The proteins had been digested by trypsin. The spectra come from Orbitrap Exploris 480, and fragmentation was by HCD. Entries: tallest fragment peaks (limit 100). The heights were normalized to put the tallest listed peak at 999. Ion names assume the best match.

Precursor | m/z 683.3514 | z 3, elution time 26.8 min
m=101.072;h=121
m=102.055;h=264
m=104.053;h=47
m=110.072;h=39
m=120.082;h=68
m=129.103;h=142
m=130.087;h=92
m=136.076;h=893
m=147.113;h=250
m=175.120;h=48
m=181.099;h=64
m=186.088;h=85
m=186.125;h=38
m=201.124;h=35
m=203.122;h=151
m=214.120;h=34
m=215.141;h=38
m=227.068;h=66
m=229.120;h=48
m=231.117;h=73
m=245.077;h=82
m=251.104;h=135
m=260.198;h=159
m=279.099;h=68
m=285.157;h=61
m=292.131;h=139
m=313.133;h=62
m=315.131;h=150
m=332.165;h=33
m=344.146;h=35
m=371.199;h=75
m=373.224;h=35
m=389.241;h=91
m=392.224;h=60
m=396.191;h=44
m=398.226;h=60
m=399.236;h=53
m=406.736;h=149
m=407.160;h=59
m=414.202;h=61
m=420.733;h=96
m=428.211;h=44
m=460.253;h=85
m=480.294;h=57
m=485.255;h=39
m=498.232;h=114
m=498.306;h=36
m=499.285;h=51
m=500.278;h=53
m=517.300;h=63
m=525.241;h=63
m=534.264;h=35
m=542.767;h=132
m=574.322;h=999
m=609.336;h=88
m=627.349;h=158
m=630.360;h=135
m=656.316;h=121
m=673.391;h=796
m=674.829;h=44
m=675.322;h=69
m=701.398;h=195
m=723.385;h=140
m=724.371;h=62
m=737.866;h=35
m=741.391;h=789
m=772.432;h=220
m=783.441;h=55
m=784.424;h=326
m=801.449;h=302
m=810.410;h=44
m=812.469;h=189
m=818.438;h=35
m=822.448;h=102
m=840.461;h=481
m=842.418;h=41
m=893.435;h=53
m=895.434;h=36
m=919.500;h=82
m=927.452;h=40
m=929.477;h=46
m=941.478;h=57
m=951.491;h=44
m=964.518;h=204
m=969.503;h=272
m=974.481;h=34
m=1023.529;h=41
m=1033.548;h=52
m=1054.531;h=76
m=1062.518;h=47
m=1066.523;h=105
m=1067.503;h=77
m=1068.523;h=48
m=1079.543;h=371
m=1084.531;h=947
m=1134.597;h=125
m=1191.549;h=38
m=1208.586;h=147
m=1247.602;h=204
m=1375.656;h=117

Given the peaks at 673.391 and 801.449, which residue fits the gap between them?
For a gap of 128.058, the match is glutamine (Q), with residue mass 128.059.

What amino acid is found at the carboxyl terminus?
Lysine (K)

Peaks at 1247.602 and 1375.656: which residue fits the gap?
Measured gap 128.054 versus residue mass 128.059: a match to glutamine (Q).

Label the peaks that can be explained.
147.113  y1
260.198  y2
389.241  y3
517.300  y4
574.322  y5
673.391  y6
801.449  y7
964.518  y8
1079.543  y9
1208.586  y10
399.236  b3
498.306  b4
627.349  b5
741.391  b6
371.199  b6^2+
840.461  b7
420.733  b7^2+
969.503  b8
485.255  b8^2+
1084.531  b9
542.767  b9^2+
1247.602  b10
1375.656  b11
737.866  b12^2+
129.103  y1-H2O
130.087  y1-NH3
499.285  y4-H2O
500.278  y4-NH3
783.441  y7-H2O
784.424  y7-NH3
392.224  y7-H2O^2+
1062.518  y9-NH3
1191.549  y10-NH3
480.294  b4-H2O
609.336  b5-H2O
723.385  b6-H2O
724.371  b6-NH3
822.448  b7-H2O
951.491  b8-H2O
1066.523  b9-H2O
1067.503  b9-NH3
102.055  a1
215.141  a2
812.469  a7
186.088  int(GQ)
186.125  int(NV-CO)
201.124  int(VE-CO)
214.120  int(NV)
227.068  int(ED-H2O)
229.120  int(VE)
245.077  int(ED)
251.104  int(DY-CO)
279.099  int(DY)
285.157  int(QVG)
292.131  int(YQ)
315.131  int(GQE)
344.146  int(VED)
407.160  int(DYQ)
414.202  int(VGQE)
101.072  immonium Q
136.076  immonium Y

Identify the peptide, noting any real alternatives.
ELRVENVEDYQVGQEIK
Confidence: 0.99
Other possibilities: none close

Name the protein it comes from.
Large ribosomal subunit protein uL3 (rplC, A0A1M6G7L0, Desulfofundulus thermosubterraneus), residues 82 to 98.

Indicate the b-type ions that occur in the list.
b3, b4, b5, b6, b7, b8, b9, b10, b11 and b12.